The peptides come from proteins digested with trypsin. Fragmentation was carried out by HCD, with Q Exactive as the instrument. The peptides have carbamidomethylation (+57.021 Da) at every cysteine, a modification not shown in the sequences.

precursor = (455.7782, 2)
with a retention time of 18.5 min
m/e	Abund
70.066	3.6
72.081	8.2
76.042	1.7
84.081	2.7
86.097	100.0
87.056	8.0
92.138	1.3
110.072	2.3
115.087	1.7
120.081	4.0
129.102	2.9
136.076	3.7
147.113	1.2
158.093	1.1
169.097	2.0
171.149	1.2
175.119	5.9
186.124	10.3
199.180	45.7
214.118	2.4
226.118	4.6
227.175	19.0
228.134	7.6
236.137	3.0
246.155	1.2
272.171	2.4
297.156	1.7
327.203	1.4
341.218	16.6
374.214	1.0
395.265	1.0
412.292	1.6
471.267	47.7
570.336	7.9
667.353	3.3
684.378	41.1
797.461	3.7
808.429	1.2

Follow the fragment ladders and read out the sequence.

For precursor m/z 455.7782 and charge 2+: neutral mass 909.542 Da.

Start at 19.018 (water plus a proton) and follow the y series from the C-terminus:
y1 175.119: +156.101 = R
y2 246.155: +71.036 = A
y3 374.214: +128.059 = Q
y4 471.267: +97.053 = P
y5 570.336: +99.069 = V
y6 684.378: +114.042 = N
y7 797.461: +113.083 = L/I
How far from the last y ion to MH+? 113.09 = L/I

With a proton (1.007) as the starting point, the b ladder from the N-terminus reads:
b2 227.175: +226.168 = tentatively L/I + L/I
b3 341.218: +114.043 = N

Sequence matched: LLNVPQAR (theoretical mass 909.540 Da). Caveat: nothing in these steps tells L from I.

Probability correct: 99%
Interpreted peaks:
- 175.12: y1+
- 246.16: y2+
- 374.21: y3+
- 471.27: y4+
- 236.14: y4++
- 570.34: y5+
- 684.38: y6+
- 797.46: y7+
- 227.18: b2+
- 341.22: b3+
- 158.09: y1-NH3+
- 667.35: y6-NH3+
- 199.18: a2+
- 186.12: int(NV-CO)
- 214.12: int(NV)
- 226.12: int(PQ)
- 228.13: int(LN)
- 297.16: int(PQA)
- 327.20: int(LNV)
- 70.07: immonium P
- 72.08: immonium V
- 86.10: immonium L/I
- 87.06: immonium N